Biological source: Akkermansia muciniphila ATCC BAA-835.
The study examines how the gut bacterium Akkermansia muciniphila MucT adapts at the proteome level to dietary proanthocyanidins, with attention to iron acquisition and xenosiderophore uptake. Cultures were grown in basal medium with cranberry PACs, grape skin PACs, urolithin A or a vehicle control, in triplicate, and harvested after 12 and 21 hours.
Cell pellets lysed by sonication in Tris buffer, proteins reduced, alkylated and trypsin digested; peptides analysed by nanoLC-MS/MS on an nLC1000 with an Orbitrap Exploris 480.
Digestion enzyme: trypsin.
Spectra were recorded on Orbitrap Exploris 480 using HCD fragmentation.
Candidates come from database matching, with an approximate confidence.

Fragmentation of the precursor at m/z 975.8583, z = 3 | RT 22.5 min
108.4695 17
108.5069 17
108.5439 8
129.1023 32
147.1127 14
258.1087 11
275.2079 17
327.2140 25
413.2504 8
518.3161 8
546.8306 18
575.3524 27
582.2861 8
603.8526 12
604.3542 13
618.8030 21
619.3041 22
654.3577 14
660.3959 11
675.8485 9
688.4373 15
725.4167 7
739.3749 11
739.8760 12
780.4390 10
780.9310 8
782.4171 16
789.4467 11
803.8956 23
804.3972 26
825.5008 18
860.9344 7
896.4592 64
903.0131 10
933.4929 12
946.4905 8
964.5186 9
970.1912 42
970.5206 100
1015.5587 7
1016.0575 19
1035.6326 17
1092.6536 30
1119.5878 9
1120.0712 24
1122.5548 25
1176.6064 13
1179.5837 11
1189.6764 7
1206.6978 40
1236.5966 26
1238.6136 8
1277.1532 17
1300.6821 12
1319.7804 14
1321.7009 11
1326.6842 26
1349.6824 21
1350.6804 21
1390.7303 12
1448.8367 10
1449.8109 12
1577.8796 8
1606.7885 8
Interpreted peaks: 147.1127 -> y1, 275.2079 -> y2, 575.3524 -> y5, 688.4373 -> y6, 825.5008 -> y7, 413.2504 -> y7^2+, 1035.6326 -> y9, 518.3161 -> y9^2+, 1092.6536 -> y10, 546.8306 -> y10^2+, 1206.6978 -> y11, 603.8526 -> y11^2+, 1319.7804 -> y12, 660.3959 -> y12^2+, 1448.8367 -> y13, 1015.5587 -> y19^2+, 327.2140 -> b3, 654.3577 -> b6, 782.4171 -> b7, 896.4592 -> b8, 1122.5548 -> b10, 1179.5837 -> b11, 1236.5966 -> b12, 618.8030 -> b12^2+, 1349.6824 -> b13, 739.3749 -> b14^2+, 1606.7885 -> b15, 803.8956 -> b15^2+, 129.1023 -> y1-H2O, 1189.6764 -> y11-NH3, 780.4390 -> y14-NH3^2+, 970.1912 -> precursor-NH3^3+, 258.1087 -> EQ internal, 582.2861 -> PEGGIQ internal, 604.3542 -> y11^2+ iso1, 619.3041 -> b12^2+ iso1, 739.8760 -> b14^2+ iso1, 804.3972 -> b15^2+ iso1, 970.5206 -> precursor-NH3^3+ iso1, 1350.6804 -> b13 iso1
Proposed peptide: AVRPTEQNPEGGIQEINGPIHISNVKK
Probability: 99%
Elemental formula: C126H209N39O41
Calculated monoisotopic mass: 2924.5468 Da
Mass error: +2.1 ppm
Cleavages seen: 18 of 26
Protein: Large ribosomal subunit protein uL24 (rplX, B2UQM2)
Protein's organism: Akkermansia muciniphila
Neutral mass: 2924.553 Da